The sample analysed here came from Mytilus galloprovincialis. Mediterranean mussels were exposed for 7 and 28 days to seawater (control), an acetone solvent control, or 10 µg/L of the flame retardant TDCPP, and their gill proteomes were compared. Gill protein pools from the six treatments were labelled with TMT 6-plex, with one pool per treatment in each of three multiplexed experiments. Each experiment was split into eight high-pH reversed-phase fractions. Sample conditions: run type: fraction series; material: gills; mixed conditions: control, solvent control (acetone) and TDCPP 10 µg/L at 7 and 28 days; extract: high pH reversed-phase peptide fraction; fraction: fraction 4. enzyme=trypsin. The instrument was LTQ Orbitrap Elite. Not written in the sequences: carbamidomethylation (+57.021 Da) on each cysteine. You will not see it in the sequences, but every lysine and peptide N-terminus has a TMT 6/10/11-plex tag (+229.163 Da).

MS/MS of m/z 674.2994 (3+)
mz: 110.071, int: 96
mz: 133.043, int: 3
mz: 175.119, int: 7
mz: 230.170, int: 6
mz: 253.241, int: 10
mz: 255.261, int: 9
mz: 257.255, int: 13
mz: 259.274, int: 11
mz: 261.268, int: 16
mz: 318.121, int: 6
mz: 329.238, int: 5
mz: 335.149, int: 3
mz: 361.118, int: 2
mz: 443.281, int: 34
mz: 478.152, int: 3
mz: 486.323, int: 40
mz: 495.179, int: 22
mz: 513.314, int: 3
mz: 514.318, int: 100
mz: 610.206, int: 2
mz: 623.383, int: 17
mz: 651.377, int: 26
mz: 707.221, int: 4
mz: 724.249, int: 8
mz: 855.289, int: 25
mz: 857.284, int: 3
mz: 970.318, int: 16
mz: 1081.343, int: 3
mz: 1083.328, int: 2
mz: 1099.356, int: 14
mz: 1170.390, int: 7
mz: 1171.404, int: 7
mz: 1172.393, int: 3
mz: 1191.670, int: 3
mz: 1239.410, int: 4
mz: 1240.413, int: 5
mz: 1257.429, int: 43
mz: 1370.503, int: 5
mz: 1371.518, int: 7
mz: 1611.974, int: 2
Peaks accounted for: y1 175.119; y2 335.149; y3 495.179; y4 610.206; y5 724.249; y6 855.289; y7 970.318; y8 1099.356; y9 1170.390; y10 1257.429; y11 1370.503; b1 329.238; b2 443.281; b3 514.318; b4 651.377; y2-NH3 318.121; y3-NH3 478.152; y5-NH3 707.221; y8-H2O 1081.343; y10-H2O 1239.410; a3 486.323; a4 623.383; DMN internal 361.118; immonium H 110.071; immonium C(cam) 133.043; whole tag 230.170; y10-H2O isotope 1240.413; y11 isotope 1371.518
Best candidate: VNAHLSAEDMNDCCR
Match confidence: 0.99
Modifications: only the fixed ones
Formula: C76[13C]4H130N25[15N]O29S3
Monoisotopic mass: 2019.8764 Da
Error: +0.0 ppm
Explained intensity: 86%
Bonds covered: 14 of 14
Organism: Mytilus galloprovincialis
Order taken from the database: none